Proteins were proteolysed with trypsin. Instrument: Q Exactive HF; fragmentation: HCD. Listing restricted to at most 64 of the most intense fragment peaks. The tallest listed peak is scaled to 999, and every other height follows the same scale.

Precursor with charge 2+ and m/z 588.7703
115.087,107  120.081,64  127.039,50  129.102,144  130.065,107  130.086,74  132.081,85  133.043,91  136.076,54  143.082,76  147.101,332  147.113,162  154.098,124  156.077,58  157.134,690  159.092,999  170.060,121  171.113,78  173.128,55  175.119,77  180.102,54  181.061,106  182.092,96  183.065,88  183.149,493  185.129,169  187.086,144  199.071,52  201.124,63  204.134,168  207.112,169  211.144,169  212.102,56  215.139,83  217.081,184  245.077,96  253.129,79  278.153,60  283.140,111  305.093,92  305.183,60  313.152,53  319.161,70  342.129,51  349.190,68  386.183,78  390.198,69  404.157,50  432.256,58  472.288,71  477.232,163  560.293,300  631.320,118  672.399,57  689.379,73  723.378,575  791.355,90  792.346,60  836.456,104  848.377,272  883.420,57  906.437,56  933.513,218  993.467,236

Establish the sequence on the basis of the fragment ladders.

In neutral form, the 2+ precursor at m/z 588.7703 has a mass of 1175.526 Da.

Take water plus a proton (19.018) as the start and read the y series from the C-terminus:
y1 147.113: +128.095 = K
y2 278.153: +131.040 = M
y3 349.190: +71.037 = A
y5 560.293: +211.103 = a gap (could be N + P, in either order)
y6 631.320: +71.027 = A
y7 791.355: +160.035 = C(+57.02)
y8 848.377: +57.022 = G
MH+ - last y ion: 328.16 = a stretch that the mass alone does not identify

The b ladder begins at 1.007 (a proton) and is read from the N-terminus:
b2 143.082: +142.075 = tentatively A + A
b4 386.183: +243.101 = a gap (could be D + Q, or E + N, or G + W, in either order)

b 143.082 plus y 848.377 differs from the neutral mass plus two protons by 186.08 = W

So far the sequence reads [142.075 Da]WGC[+57.0215]A[211.103 Da]AMK, with masses in place of the unread parts.

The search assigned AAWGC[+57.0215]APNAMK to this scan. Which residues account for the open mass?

142.075 Da is AA, whose residues add up to 142.074.
211.103 Da is PN, whose residues add up to 211.096.
Its calculated mass is 1175.522 Da, and the precursor gives 1175.526.

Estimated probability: 99%
Fragment ions: 147.113 is y1, 278.153 is y2, 349.190 is y3, 560.293 is y5, 631.320 is y6, 791.355 is y7, 848.377 is y8, 143.082 is b2, 386.183 is b4, 129.102 is y1-H2O, 130.086 is y1-NH3, 115.087 is a2, 283.140 is APN internal, 133.043 is C(cam) immonium, 159.092 is W immonium